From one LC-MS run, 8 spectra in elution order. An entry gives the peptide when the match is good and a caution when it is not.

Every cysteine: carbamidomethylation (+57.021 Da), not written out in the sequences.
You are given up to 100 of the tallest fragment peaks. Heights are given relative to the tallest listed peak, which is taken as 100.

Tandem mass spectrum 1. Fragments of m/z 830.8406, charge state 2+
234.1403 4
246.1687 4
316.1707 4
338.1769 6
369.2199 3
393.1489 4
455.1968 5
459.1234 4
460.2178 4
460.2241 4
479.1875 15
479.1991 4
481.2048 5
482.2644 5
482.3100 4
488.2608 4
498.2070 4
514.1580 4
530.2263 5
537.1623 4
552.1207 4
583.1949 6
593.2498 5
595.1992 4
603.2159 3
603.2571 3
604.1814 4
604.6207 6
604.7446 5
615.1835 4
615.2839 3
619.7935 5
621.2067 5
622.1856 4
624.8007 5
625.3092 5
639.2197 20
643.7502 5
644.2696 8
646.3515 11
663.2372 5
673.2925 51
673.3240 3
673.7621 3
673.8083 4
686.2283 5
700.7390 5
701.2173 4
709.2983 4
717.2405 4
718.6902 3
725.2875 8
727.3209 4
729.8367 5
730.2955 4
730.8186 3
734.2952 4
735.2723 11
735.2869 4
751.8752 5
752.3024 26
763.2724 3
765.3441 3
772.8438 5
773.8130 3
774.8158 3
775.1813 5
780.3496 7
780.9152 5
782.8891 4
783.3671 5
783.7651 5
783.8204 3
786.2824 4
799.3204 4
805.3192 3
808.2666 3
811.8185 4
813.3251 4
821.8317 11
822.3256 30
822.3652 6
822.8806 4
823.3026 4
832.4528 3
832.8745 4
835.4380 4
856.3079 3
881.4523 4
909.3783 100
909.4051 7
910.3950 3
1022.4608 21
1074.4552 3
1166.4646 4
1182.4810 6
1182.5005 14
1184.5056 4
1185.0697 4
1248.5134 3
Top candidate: NSNYCLPSY[Phospho]TAYK (prob. 90%); NSNYCLPSYTAY[Phospho]K (prob. 5%)
These differ only in where the modification sits.
PTMs: phosphorylation on Y9
Elemental formula: C70H102N17O26PS
Calculated monoisotopic mass: 1659.6640 Da
Bond coverage: 8 of 12
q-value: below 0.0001
Taxon: Homo sapiens
Stretches of unproven order: P7-S8, T10-K13
Assigned peaks, taking the likeliest candidate: 909.3783 y7; 673.2925 y10^2; 822.3256 parent-NH3^2; 752.3024 b6; 1022.4608 y8; 639.2197 b5; 479.1875 b4; 821.8317 parent-H2O^2; 735.2723 b6-NH3; 725.2875 y5; 1182.4810 y9; 455.1968 y7^2; 621.2067 b5-H2O; 482.2644 y4; 730.2955 y11^2; 734.2952 b6-H2O; 622.1856 b5-NH3; 763.2724 PSY[Phospho]TAY internal; 773.8130 y12^2

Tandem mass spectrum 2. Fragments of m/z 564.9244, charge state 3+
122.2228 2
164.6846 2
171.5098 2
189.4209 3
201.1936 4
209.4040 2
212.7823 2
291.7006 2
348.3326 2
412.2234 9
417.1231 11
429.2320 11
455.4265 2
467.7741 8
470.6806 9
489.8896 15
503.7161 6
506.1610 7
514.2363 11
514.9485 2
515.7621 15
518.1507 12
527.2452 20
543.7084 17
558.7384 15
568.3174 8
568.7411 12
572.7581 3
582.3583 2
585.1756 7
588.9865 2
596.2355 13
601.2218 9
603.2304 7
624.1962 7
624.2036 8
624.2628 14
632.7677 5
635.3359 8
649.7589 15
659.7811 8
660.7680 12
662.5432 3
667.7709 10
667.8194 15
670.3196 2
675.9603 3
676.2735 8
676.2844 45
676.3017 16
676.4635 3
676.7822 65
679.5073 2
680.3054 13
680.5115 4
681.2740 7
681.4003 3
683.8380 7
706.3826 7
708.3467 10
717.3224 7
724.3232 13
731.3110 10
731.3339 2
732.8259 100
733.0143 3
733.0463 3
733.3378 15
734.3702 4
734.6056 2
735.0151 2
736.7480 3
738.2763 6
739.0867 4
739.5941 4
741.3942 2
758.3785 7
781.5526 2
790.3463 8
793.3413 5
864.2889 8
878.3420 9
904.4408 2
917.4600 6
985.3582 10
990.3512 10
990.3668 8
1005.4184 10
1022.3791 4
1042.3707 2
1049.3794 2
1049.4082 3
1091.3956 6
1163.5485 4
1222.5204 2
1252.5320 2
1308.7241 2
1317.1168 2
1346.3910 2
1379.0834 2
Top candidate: DLLSQMHHY[Phospho]NAGVK (prob. 90%)
PTMs: phosphorylation on Y9
Elemental formula: C70H110N21O24PS
Calculated monoisotopic mass: 1691.7491 Da
Bond coverage: 5 of 13
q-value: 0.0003
Taxon: Homo sapiens
Stretches of unproven order: D1-L2, M6-H8, Y9-K14
Assigned peaks: 732.8259 y12^2; 676.7822 y11^2 13C; 676.2844 y11^2; 568.7411 y9^2; 518.1507 HHY[Phospho] internal; 429.2320 b4; 667.7709 y11-NH3^2; 731.3110 y6; 632.7677 y10^2; 670.3196 b6-H2O

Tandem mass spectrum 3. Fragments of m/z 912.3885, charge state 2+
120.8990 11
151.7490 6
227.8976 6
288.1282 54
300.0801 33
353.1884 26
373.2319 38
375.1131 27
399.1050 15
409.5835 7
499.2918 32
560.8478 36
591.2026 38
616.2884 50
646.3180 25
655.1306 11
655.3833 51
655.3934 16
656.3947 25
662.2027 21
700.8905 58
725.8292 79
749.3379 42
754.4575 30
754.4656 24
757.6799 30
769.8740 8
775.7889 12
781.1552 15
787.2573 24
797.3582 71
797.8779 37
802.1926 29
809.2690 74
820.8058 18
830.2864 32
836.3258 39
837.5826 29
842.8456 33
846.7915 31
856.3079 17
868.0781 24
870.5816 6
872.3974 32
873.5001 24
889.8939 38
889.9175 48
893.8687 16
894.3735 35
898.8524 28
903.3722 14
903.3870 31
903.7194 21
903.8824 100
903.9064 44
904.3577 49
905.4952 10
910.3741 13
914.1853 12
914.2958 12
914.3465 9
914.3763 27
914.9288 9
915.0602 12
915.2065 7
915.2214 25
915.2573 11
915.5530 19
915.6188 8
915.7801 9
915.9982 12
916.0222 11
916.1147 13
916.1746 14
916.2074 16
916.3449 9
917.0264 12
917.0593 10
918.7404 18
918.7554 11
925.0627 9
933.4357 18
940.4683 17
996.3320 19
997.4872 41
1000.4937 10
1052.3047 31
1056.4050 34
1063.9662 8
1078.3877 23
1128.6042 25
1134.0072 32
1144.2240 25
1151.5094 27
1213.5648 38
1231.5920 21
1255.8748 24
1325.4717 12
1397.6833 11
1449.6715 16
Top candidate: DDGSSMSFY[Phospho]VRPSPAK (prob. 90%)
PTMs: phosphorylation on Y9
Elemental formula: C75H115N20O29PS
Calculated monoisotopic mass: 1822.7597 Da
Bond coverage: 7 of 15
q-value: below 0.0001
Taxon: Homo sapiens
Stretches of unproven order: G3-S4, S5-M6, S7-F8, P12-K16
Assigned peaks: 903.8824 parent-NH3^2; 809.2690 b8-H2O; 797.3582 y14^2; 616.2884 y10^2; 997.4872 y8; 1213.5648 y10-H2O; 499.2918 y5; 903.3870 parent-H2O^2; 1052.3047 b9-H2O; 754.4575 y7; 375.1131 b4; 662.2027 b7-H2O; 1231.5920 y10; 655.3934 y6; 1449.6715 y12; 1325.4717 b11

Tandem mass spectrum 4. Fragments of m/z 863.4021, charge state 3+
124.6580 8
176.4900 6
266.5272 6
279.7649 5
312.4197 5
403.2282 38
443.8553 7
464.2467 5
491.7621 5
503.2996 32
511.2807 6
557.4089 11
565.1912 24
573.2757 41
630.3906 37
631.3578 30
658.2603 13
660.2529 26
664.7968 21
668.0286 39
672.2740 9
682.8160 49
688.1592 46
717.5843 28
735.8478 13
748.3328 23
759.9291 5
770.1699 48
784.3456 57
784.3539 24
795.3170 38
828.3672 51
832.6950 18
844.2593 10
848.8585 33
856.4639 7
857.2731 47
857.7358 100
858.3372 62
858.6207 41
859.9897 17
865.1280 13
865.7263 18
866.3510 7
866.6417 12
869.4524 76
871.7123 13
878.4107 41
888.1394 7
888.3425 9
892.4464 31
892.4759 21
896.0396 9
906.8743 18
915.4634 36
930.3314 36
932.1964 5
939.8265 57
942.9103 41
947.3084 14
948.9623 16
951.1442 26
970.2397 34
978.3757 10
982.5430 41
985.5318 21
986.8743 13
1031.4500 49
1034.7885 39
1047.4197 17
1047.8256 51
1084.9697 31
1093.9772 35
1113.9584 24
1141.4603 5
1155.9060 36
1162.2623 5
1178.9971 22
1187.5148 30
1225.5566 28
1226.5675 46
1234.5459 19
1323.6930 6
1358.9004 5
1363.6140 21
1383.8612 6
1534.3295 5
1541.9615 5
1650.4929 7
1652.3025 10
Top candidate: TSRPENAIIY[Phospho]NNNEDFQVGQAK (prob. 90%)
PTMs: phosphorylation on Y10
Elemental formula: C107H167N32O41P
Calculated monoisotopic mass: 2587.1704 Da
Bond coverage: 6 of 21
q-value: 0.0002
Taxon: Homo sapiens
Stretches of unproven order: T1-I8, D15-V18, G19-K22
Assigned peaks: 869.4524 b8; 784.3456 b13^2; 982.5430 b9; 795.3170 y13-NH3^2; 403.2282 y4; 848.8585 b14^2; 892.4464 y8; 1084.9697 b18-NH3^2; 1225.5566 b10; 1363.6140 y12; 491.7621 b9^2

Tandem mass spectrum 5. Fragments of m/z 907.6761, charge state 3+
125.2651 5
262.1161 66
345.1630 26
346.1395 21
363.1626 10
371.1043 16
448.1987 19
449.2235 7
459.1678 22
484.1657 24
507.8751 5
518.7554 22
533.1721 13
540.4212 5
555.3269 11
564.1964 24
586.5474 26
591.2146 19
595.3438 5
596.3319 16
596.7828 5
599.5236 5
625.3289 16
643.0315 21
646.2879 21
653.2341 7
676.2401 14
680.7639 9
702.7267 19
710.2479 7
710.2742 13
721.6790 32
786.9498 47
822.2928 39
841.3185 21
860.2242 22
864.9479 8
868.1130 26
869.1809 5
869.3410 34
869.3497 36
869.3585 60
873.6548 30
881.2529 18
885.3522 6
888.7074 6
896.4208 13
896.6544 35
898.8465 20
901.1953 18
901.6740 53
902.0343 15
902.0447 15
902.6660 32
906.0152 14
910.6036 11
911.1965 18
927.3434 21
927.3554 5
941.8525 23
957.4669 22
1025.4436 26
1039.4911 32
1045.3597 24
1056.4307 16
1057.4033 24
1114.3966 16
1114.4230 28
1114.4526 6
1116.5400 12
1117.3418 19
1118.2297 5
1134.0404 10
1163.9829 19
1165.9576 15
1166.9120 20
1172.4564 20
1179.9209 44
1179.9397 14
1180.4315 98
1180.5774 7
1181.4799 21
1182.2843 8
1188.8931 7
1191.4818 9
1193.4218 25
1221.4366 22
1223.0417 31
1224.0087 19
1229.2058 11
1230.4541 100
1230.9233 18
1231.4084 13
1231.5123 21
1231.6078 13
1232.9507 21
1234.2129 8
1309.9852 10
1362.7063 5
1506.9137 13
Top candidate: NFTMDTESSVY[Phospho]NFEGEDY[Phospho]REK (prob. 50%); NFTMDTESS[Phospho]VY[Phospho]NFEGEDYREK (prob. 25%); NFTMDTES[Phospho]SVY[Phospho]NFEGEDYREK (prob. 10%)
These differ only in where the modification sits.
Taxon: Homo sapiens
Assigned peaks, taking the likeliest candidate: 1180.4315 y18^2 13C; 262.1161 b2; 786.9498 y18^3; 1179.9209 y18^2; 822.2928 b7-NH3; 1221.4366 y19-H2O^2; 346.1395 b3-NH3; 591.2146 b5-H2O; 1114.3966 y17^2; 710.2742 b6; 363.1626 b3

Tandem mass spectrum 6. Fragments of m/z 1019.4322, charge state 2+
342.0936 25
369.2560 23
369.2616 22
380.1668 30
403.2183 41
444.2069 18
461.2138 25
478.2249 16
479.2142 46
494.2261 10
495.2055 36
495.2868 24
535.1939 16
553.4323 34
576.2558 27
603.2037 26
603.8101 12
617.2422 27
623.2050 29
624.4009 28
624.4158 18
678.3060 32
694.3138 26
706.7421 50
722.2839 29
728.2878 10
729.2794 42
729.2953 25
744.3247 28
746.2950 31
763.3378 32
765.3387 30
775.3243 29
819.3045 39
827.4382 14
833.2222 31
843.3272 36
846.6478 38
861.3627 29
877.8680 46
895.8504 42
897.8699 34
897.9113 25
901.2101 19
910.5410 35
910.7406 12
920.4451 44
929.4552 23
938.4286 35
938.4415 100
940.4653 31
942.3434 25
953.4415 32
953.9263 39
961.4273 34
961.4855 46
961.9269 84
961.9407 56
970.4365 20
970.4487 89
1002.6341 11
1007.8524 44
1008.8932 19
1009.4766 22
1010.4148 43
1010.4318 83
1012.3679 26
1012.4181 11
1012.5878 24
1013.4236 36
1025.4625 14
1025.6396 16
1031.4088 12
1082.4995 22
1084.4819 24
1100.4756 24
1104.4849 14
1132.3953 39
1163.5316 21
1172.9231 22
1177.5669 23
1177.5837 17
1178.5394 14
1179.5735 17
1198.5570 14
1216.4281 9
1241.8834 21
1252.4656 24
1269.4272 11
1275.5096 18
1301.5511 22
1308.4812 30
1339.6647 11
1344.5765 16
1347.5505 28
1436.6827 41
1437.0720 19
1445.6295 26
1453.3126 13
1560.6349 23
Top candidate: QSYVDTS[Phospho]PAAPVSYADMR (prob. 85%)
PTMs: phosphorylation on S7
Elemental formula: C84H129N22O33PS
Calculated monoisotopic mass: 2036.8551 Da
Bond coverage: 6 of 17
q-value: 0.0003
Taxon: Homo sapiens
Stretches of unproven order: Q1-V4, P8-A9, P11-R18
Assigned peaks: 938.4415 y8; 970.4487 parent-H3PO4^2; 1010.4318 parent-H2O^2; 920.4451 y8-H2O; 763.3378 b7-H3PO4; 1012.3679 b9-NH3; 694.3138 b6; 1445.6295 y13; 1560.6349 y14; 1177.5669 y11; 1009.4766 y9; 478.2249 b4; 1344.5765 y12; 1198.5570 b12-H3PO4

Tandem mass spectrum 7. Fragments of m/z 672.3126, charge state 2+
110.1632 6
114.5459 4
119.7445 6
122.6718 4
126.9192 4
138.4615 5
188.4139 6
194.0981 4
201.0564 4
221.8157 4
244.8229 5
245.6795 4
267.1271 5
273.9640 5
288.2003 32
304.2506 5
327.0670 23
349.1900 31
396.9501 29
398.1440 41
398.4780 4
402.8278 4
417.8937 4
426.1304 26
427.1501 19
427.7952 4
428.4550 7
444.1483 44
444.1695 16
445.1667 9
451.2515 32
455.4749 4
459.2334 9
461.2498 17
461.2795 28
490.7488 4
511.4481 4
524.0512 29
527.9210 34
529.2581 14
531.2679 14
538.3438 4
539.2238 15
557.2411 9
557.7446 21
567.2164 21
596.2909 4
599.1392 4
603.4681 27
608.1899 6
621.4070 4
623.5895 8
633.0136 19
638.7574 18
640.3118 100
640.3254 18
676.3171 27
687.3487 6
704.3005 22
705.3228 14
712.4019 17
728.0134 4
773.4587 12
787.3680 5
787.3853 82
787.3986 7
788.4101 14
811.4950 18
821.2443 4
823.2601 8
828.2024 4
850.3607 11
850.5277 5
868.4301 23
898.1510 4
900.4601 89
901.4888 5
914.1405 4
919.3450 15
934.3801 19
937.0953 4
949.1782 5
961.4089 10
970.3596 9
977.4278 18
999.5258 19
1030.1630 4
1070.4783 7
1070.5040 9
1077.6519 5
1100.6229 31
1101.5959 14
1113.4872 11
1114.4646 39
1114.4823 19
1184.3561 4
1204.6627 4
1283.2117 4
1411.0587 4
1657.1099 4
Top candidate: Y[Phospho]TVLFYQMAK (prob. 99%)
PTMs: phosphorylation on Y1
Elemental formula: C61H91N12O18PS
Calculated monoisotopic mass: 1342.6033 Da
Bond coverage: 5 of 9
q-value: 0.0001
Taxon: Homo sapiens
Stretches of unproven order: Y1-T2, Y6-Q7, M8-K10
Assigned peaks: 640.3118 y5; 900.4601 y7; 787.3853 y6; 444.1483 b3; 349.1900 y3; 704.3005 b5; 999.5258 y8; 977.4278 b7-H2O; 539.2238 b4-H2O; 557.2411 b4; 459.2334 y4-H2O

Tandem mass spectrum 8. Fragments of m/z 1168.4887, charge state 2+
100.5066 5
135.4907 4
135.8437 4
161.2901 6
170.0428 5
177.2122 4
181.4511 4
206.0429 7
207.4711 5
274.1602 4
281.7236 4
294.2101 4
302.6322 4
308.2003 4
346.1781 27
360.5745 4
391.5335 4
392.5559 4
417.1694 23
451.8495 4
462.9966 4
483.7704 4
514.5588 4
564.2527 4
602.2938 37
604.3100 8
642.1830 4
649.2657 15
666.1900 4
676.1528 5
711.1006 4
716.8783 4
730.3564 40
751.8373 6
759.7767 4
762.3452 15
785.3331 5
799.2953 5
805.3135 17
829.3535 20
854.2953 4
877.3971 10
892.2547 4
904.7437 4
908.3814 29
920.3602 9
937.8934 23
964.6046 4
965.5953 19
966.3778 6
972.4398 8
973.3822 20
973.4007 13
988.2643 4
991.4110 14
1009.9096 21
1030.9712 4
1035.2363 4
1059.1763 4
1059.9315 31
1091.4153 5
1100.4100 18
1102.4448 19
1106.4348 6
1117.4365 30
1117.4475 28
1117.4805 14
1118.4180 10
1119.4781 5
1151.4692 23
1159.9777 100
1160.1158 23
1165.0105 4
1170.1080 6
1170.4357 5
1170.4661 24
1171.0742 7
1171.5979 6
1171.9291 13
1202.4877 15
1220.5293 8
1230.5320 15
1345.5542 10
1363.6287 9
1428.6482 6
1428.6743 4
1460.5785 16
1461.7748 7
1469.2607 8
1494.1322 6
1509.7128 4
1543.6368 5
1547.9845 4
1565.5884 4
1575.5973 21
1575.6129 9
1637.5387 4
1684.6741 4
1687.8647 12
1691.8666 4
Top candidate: AFEDWLNDDLGSY[Phospho]QGAQGNR (prob. 99%)
PTMs: phosphorylation on Y13
Elemental formula: C97H139N28O38P
Calculated monoisotopic mass: 2334.9543 Da
Bond coverage: 10 of 19
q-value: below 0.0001
Taxon: Homo sapiens
Stretches of unproven order: A1-W5, G11-S12, G15-Q17, G18-R20
Assigned peaks: 1159.9777 parent-NH3^2; 730.3564 y7; 602.2938 y6; 1117.4475 y10; 346.1781 y3; 973.3822 y8; 1100.4100 y10-NH3; 1460.5785 y13; 649.2657 b5; 1230.5320 y11; 762.3452 b6; 1202.4877 b10-NH3; 991.4110 b8; 973.4007 b8-H2O; 1345.5542 y12; 1106.4348 b9; 1119.4781 parent-H3PO4^2

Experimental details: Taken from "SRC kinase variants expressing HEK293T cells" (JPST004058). Material from Homo sapiens was analysed. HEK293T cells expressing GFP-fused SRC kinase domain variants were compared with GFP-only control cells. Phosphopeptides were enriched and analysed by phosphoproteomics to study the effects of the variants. The sample: strain: HEK293T; material: cell lysate; extract: TiO2 phosphopeptide enrichment. Proteins were cut into peptides with trypsin.